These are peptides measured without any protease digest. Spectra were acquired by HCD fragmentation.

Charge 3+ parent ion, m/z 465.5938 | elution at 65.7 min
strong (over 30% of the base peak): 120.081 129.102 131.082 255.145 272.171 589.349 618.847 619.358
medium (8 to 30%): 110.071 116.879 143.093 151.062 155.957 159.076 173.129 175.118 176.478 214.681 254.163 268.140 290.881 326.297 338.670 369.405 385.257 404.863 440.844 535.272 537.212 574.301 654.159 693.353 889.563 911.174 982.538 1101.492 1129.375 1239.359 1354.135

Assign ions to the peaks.
y1 +R at 175.118; y2 +P at 272.171; y3 +L at 385.257; y5 +GF at 589.349; y11^2 at 618.847; b2 +SA at 159.076; b7 at 693.353; y2-H2O at 254.163; y2-NH3 at 255.145; a2 at 131.082; int. PRHGS at 535.272; imm H at 110.071; imm F at 120.081

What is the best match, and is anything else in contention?
SAPRHGSLGFLPR (99%)

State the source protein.
Large ribosomal subunit protein uL3 (RPL3, P39023), residues 7 to 19.